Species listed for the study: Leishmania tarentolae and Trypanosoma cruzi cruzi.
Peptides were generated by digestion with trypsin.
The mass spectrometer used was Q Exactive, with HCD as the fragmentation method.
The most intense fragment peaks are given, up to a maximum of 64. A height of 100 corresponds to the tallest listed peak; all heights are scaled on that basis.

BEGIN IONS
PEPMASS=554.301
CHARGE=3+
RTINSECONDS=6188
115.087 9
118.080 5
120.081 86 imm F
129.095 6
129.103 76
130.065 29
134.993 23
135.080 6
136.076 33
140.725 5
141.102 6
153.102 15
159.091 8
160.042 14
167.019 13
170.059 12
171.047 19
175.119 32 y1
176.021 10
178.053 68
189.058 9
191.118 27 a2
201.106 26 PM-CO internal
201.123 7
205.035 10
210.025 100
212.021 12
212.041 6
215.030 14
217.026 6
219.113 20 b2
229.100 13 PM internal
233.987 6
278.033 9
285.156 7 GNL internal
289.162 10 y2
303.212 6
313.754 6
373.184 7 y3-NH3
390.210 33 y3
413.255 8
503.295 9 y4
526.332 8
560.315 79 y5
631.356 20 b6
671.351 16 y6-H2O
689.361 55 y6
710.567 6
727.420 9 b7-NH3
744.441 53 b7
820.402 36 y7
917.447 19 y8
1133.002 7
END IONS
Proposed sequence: AFLKGNLPMEGLTNR - 0.99
PTMs: none; Formula: C73H121N21O21S; Theoretical neutral mass: 1659.8767 Da; Measured neutral mass: 1659.881 Da